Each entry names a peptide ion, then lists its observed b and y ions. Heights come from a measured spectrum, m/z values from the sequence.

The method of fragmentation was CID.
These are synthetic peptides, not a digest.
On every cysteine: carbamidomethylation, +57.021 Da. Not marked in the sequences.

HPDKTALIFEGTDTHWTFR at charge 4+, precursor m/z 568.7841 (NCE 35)
175.119 / 12 y1
212.121 / 2 y3^2
217.447 / 8 b6^3
235.119 / 73 b2
255.141 / 6 b7^3
283.145 / 6 y6^3
290.148 / 9 b5^2
305.161 / 10 y4^2
321.487 / 6 y7^3
322.187 / 20 y2
325.666 / 12 b6^2
350.146 / 10 b3
355.170 / 9 y8^3
373.690 / 93 y5^2
374.177 / 32 y9^3
382.208 / 63 b7^2
384.873 / 16 b10^3
417.191 / 41 y10^3
423.235 / 77 y3
424.214 / 439 y6^2
437.563 / 11 b12^3
438.751 / 209 b8^2
466.214 / 87 y11^3
478.241 / 49 b4
509.588 / 16 b14^3
512.285 / 72 b9^2
532.251 / 86 y8^2
541.604 / 119 y13^3
555.274 / 150 b15^3
560.762 / 508 y9^2
565.283 / 2 y14^3
579.289 / 14 b5
605.317 / 23 b11^2
609.314 / 234 y4
617.300 / 64 b16^3
625.283 / 282 y10^2
641.664 / 36 y16^3
650.326 / 48 b6
680.006 / 40 y17^3
698.818 / 999 y11^2
700.006 / 293 b18^3
712.357 / 435 y18^3
713.354 / 490 b13^2
746.373 / 80 y5
755.360 / 290 y12^2
763.410 / 89 b7
763.878 / 89 b14^2
811.902 / 44 y13^2
832.407 / 12 b15^2
847.420 / 50 y14^2
847.421 / 50 y6
876.494 / 43 b8
897.944 / 11 y15^2
925.447 / 6 b16^2
961.992 / 6 y16^2
962.448 / 20 y7
975.971 / 4 b17^2
1019.505 / 5 y17^2
1023.562 / 11 b9
1049.505 / 1 b18^2
1063.496 / 2 y8
1120.517 / 12 y9
1152.605 / 1 b10
1249.560 / 2 y10
1396.628 / 1 y11

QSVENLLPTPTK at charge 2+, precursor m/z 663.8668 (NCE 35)
216.098 / 16 b2
248.160 / 4 y2
315.166 / 19 b3
328.703 / 6 y6^2
345.213 / 147 y3
385.245 / 8 y7^2
442.266 / 6 y8^2
444.209 / 31 b4
446.261 / 43 y4
543.314 / 999 y5
556.322 / 21 y10^2
558.252 / 22 b5
599.838 / 21 y11^2
656.398 / 463 y6
671.336 / 13 b6
769.482 / 97 y7
784.420 / 140 b7
881.473 / 8 b8
883.525 / 113 y8
982.520 / 44 b9
1012.567 / 116 y9
1079.573 / 1 b10
1111.636 / 65 y10
1180.621 / 25 b11
1198.668 / 21 y11

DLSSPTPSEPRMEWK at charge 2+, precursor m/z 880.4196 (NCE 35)
316.150 / 62 b3
333.192 / 289 y2
403.182 / 16 b4
462.235 / 41 y3
488.239 / 19 y7^2
500.235 / 3 b5
580.282 / 536 y9^2
584.286 / 75 b11^2
593.275 / 63 y4
601.283 / 56 b6
630.806 / 115 y10^2
679.332 / 471 y11^2
698.336 / 11 b7
749.376 / 23 y5
766.364 / 406 y13^2
785.368 / 41 b8
807.367 / 56 b14^2
822.906 / 999 y14^2
846.429 / 766 y6
914.410 / 104 b9
975.472 / 127 y7
1062.504 / 67 y8
1159.556 / 790 y9
1167.564 / 39 b11
1260.604 / 104 y10
1298.604 / 32 b12
1357.657 / 319 y11
1427.647 / 474 b13
1444.689 / 30 y12
1531.721 / 9 y13
1613.726 / 82 b14

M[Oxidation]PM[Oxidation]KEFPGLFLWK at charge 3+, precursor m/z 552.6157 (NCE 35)
167.100 / 1 y2^2
245.095 / 33 b2
260.617 / 5 b4^2
297.176 / 34 y4^2
325.138 / 32 b5^2
333.192 / 67 y2
353.718 / 34 y5^2
382.229 / 5 y6^2
392.131 / 53 b3
398.672 / 336 b6^2
430.755 / 999 y7^2
446.276 / 99 y3
447.198 / 180 b7^2
475.709 / 56 b8^2
504.289 / 134 y8^2
520.226 / 578 b4
532.251 / 241 b9^2
593.345 / 295 y4
632.858 / 51 y10^2
649.268 / 107 b5
662.327 / 71 b11^2
706.376 / 236 y11^2
706.429 / 236 y5
754.902 / 252 y12^2
755.367 / 252 b12^2
763.450 / 301 y6
796.337 / 366 b6
860.503 / 533 y7
893.390 / 9 b7
950.411 / 11 b8
1007.571 / 14 y8
1063.495 / 8 b9
1136.614 / 4 y9
1323.648 / 3 b11

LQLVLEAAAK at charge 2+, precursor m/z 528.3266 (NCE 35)
218.150 / 15 y2
242.150 / 348 b2
245.137 / 1 y5^2
289.187 / 13 y3
301.679 / 1 y6^2
351.213 / 1 y7^2
355.234 / 167 b3
360.224 / 36 y4
407.755 / 3 y8^2
454.302 / 105 b4
471.785 / 43 y9^2
489.267 / 73 y5
567.386 / 31 b5
602.351 / 262 y6
696.429 / 17 b6
701.419 / 355 y7
767.466 / 13 b7
814.503 / 999 y8
838.503 / 26 b8
909.540 / 18 b9
942.562 / 10 y9

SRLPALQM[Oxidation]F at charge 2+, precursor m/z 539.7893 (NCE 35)
166.086 / 27 y1
244.140 / 85 b2
263.161 / 2 b5^2
313.122 / 290 y2
319.703 / 2 b6^2
357.224 / 201 b3
383.732 / 38 b7^2
441.180 / 249 y3
454.277 / 23 b4
457.250 / 999 b8^2
496.273 / 5 y8^2
525.314 / 151 b5
554.264 / 84 y4
625.301 / 19 y5
638.398 / 462 b6
722.354 / 226 y6
766.457 / 417 b7
835.438 / 113 y7
913.492 / 89 b8

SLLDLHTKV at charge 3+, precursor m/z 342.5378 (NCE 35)
118.086 / 4 y1
174.118 / 26 y3^2
201.123 / 179 b2
242.648 / 4 y4^2
246.181 / 3 y2
299.190 / 123 y5^2
314.207 / 18 b3
347.229 / 3 y3
356.703 / 28 y6^2
390.716 / 1 b7^2
413.245 / 999 y7^2
429.234 / 33 b4
469.787 / 37 y8^2
484.288 / 4 y4
597.372 / 5 y5
712.399 / 2 y6

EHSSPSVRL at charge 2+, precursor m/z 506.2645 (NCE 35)
221.090 / 119 b4^2
267.109 / 362 b2
286.182 / 3 y5^2
288.203 / 78 y2
329.698 / 3 y6^2
354.141 / 97 b3
387.271 / 61 y3
440.717 / 169 b8^2
441.173 / 169 b4
441.743 / 183 y8^2
474.303 / 42 y4
538.226 / 3 b5
571.356 / 730 y5
625.258 / 3 b6
658.388 / 387 y6
724.326 / 14 b7
745.420 / 999 y7
880.427 / 2 b8

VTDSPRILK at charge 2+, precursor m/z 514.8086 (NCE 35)
147.113 / 49 y1
201.123 / 247 b2
260.197 / 79 y2
265.195 / 4 y4^2
313.721 / 19 y5^2
316.150 / 88 b3
328.672 / 32 b6^2
357.237 / 462 y6^2
373.281 / 44 y3
385.214 / 51 b7^2
403.182 / 72 b4
414.751 / 427 y7^2
441.756 / 77 b8^2
465.274 / 999 y8^2
500.235 / 50 b5
529.382 / 52 y4
626.435 / 446 y5
656.336 / 68 b6
713.467 / 593 y6
769.420 / 158 b7
828.494 / 837 y7
882.504 / 548 b8
929.541 / 171 y8

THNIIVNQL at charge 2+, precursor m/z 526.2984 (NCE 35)
233.624 / 1 b4^2
239.114 / 19 b2
260.160 / 103 y2
290.166 / 2 b5^2
339.700 / 37 b6^2
353.157 / 7 b3
374.203 / 620 y3
396.722 / 75 b7^2
460.751 / 855 b8^2
466.241 / 143 b4
473.272 / 362 y4
475.775 / 5 y8^2
579.325 / 570 b5
586.356 / 102 y5
678.393 / 999 b6
699.440 / 4 y6
792.436 / 185 b7
813.483 / 13 y7
920.495 / 85 b8

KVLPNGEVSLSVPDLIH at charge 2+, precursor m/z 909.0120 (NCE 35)
269.161 / 43 y2
341.255 / 112 b3
382.245 / 103 y3
419.245 / 1 b8^2
438.307 / 8 b4
447.258 / 1 y8^2
497.272 / 84 y4
519.303 / 1 b10^2
540.308 / 5 y10^2
552.350 / 21 b5
562.819 / 9 b11^2
594.325 / 997 y5
609.372 / 15 b6
612.353 / 24 b12^2
633.340 / 3 y12^2
660.880 / 6 b13^2
690.362 / 4 y13^2
693.393 / 151 y6
718.393 / 25 b14^2
738.414 / 206 b7
738.888 / 206 y14^2
774.935 / 77 b15^2
780.425 / 276 y7
795.430 / 350 y15^2
831.477 / 72 b16^2
837.483 / 171 b8
844.965 / 15 y16^2
893.509 / 74 y8
924.515 / 54 b9
980.541 / 244 y9
1037.599 / 213 b10
1079.609 / 154 y10
1124.631 / 131 b11
1208.652 / 63 y11
1223.699 / 999 b12
1265.674 / 63 y12
1320.752 / 12 b13
1379.717 / 27 y13
1435.779 / 161 b14
1476.769 / 517 y14
1548.863 / 136 b15
1589.853 / 38 y15
1661.947 / 535 b16
1688.922 / 7 y16

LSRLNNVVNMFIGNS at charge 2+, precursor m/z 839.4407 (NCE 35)
277.114 / 48 y3
357.224 / 48 b3
390.198 / 183 y4
399.235 / 15 b7^2
470.309 / 47 b4
505.791 / 21 b9^2
537.267 / 274 y5
571.311 / 89 b10^2
584.352 / 100 b5
644.845 / 437 b11^2
668.307 / 173 y6
698.394 / 173 b6
701.387 / 402 b12^2
729.898 / 154 b13^2
739.383 / 106 y13^2
782.350 / 516 y7
786.919 / 708 b14^2
797.463 / 707 b7
881.419 / 285 y8
896.531 / 999 b8
980.487 / 59 y9
1010.574 / 336 b9
1094.530 / 44 y10
1141.615 / 844 b10
1208.573 / 37 y11
1288.683 / 670 b11
1321.657 / 40 y12
1401.767 / 579 b12
1458.789 / 106 b13

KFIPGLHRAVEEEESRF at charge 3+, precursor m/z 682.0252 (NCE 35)
195.131 / 1 b3^2
205.113 / 1 y3^2
272.168 / 1 b5^2
276.171 / 11 b2
322.187 / 2 y2
328.710 / 1 b6^2
334.156 / 1 y5^2
389.255 / 55 b3
397.240 / 1 b7^2
409.219 / 41 y3
463.199 / 1 y7^2
475.290 / 2 b8^2
486.307 / 4 b4
510.809 / 5 b9^2
512.733 / 3 y8^2
538.262 / 10 y4
543.329 / 5 b5
560.343 / 12 b10^2
624.864 / 13 b11^2
626.302 / 13 y10^2
656.413 / 8 b6
667.305 / 14 y5
689.385 / 4 b12^2
694.831 / 19 y11^2
751.373 / 9 y12^2
753.907 / 11 b13^2
779.884 / 31 y13^2
793.472 / 2 b7
796.347 / 19 y6
818.428 / 53 b14^2
828.410 / 999 y14^2
884.952 / 247 y15^2
925.390 / 11 y7
939.995 / 4 b16^2
949.573 / 7 b8
958.487 / 414 y16^2
1020.610 / 1 b9
1024.458 / 3 y8
1095.495 / 4 y9
1119.679 / 3 b10
1248.721 / 6 b11
1501.739 / 1 y12

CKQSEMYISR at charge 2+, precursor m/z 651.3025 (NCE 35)
262.151 / 129 y2
289.133 / 220 b2
335.173 / 8 y5^2
375.235 / 126 y3
417.191 / 220 b3
443.210 / 17 y7^2
464.189 / 72 b7^2
504.223 / 85 b4
507.240 / 39 y8^2
538.298 / 232 y4
564.247 / 58 b9^2
571.287 / 175 y9^2
633.266 / 999 b5
669.339 / 302 y5
764.307 / 77 b6
798.381 / 181 y6
885.413 / 715 y7
927.370 / 110 b7
1013.472 / 988 y8
1040.454 / 121 b8
1127.486 / 89 b9
1141.567 / 3 y9